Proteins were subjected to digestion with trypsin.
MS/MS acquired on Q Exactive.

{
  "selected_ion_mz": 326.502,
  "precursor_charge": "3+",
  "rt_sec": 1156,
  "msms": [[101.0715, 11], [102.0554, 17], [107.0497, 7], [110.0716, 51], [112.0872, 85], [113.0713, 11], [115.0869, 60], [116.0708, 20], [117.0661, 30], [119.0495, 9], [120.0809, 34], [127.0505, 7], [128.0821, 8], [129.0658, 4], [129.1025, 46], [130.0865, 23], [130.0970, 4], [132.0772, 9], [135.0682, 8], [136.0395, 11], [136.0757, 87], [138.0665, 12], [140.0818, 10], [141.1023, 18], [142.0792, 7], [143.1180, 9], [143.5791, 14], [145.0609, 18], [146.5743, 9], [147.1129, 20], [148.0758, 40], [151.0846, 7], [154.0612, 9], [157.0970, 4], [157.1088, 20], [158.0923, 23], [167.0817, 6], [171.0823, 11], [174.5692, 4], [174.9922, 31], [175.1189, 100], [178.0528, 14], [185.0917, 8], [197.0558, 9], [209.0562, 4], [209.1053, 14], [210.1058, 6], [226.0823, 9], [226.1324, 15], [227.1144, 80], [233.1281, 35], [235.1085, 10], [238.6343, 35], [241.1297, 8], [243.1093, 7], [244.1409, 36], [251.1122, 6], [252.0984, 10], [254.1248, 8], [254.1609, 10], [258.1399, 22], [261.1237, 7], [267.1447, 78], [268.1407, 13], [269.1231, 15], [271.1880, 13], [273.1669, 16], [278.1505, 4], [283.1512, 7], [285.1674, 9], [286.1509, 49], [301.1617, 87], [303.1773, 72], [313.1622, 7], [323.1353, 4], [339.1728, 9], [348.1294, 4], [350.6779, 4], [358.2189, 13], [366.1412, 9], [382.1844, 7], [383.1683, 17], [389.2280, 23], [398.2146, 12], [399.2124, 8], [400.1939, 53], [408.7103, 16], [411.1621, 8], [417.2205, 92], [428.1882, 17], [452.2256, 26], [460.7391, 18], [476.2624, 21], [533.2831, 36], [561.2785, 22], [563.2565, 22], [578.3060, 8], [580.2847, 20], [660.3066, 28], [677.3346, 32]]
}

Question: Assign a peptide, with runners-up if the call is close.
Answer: GSRPYNQR (confidence 0.99)

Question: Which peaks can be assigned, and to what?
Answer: y1 = 175.12, y2 = 303.18, y3 = 417.22, y4 = 580.28, y5 = 677.33, y5^2 = 339.17, y7^2 = 460.74, b2 = 145.06, b3 = 301.16, b3^2 = 151.08, b4 = 398.21, b5 = 561.28, y1-H2O = 157.11, y1-NH3 = 158.09, y2-H2O = 285.17, y2-NH3 = 286.15, y2-NH3^2 = 143.58, y3-H2O = 399.21, y3-NH3 = 400.19, y4-NH3 = 563.26, y5-NH3 = 660.31, y6-NH3^2 = 408.71, y7-NH3^2 = 452.23, b2-H2O = 127.05, b3-H2O = 283.15, b3-H2O^2 = 142.08, a2 = 117.07, a3 = 273.17, a5 = 533.28, int. PY-CO = 233.13, int. NQ = 243.11, int. SR = 244.14, int. RP = 254.16, int. PY = 261.12, Q immonium = 101.07, R-NH3 immonium = 112.09, Y immonium = 136.08